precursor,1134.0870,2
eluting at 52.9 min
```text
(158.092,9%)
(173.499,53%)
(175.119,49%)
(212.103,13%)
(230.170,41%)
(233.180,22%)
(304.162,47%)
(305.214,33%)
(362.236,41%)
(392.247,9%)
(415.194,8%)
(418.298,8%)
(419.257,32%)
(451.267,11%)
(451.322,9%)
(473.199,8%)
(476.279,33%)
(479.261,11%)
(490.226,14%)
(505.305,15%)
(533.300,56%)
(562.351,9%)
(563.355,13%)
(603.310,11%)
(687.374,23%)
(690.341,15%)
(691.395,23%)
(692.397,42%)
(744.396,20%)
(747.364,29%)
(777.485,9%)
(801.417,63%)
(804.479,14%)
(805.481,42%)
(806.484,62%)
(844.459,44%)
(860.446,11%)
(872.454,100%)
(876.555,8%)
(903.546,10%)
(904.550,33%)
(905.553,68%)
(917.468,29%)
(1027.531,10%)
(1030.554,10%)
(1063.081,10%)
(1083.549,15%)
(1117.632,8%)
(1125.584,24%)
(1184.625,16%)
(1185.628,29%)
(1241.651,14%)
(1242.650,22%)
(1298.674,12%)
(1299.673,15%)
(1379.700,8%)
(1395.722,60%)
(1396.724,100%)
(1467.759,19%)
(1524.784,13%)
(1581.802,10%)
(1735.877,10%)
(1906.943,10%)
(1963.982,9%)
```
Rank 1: [TMTpro]-GGGGPGGGAPGGPGLGLGSLGEER, probability 99%
Chemical formula: C89[13C]7H156N28[15N]2O33; Calculated monoisotopic mass: 2266.1627 Da; Error: -1.4 ppm; Explained intensity: 60%; Bond coverage: 20 of 23; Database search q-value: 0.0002; Source protein: Neuroligin-2 (Nlgn2, Q62888); Position in protein: 17-40; Species: Rattus norvegicus; Neutral mass: 2266.159 Da; Order taken from the database: P5-G6, P13-G14, G21-E22
Peak labels: 175.119 (y1 +R), 304.162 (y2 +E), 490.226 (y4 +GE), 603.310 (y5 +L), 690.341 (y6 +S), 747.364 (y7 +G), 860.446 (y8 +L), 917.468 (y9 +G), 1030.554 (y10 +L), 1184.625 (y12 +PG), 1241.651 (y13 +G), 1298.674 (y14 +G), 1395.722 (y15 +P), 362.236 (b1 +[TMTpro]-G), 419.257 (b2 +G), 476.279 (b3 +G), 533.300 (b4 +G), 687.374 (b6 +PG), 744.396 (b7 +G), 801.417 (b8 +G), 872.454 (b9 +A), 1083.549 (b12 +PGG), 158.092 (y1-NH3), 415.194 (y3-H2O), 473.199 (y4-NH3), 505.305 (a4), 844.459 (a9), 1125.584 (p-NH3^2), 212.103 (int. GGP), 479.261 (int. PGGPGL), 305.214 (cleaved tag), 1299.673 (y14 isotope), 1396.724 (y15 isotope)

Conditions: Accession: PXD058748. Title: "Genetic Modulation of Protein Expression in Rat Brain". This one is from Rattus norvegicus. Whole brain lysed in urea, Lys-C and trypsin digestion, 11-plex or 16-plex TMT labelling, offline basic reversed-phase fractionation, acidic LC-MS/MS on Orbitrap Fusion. Sample conditions: material: whole brain. Enzyme: trypsin. How were the spectra acquired? On Orbitrap Fusion, using HCD.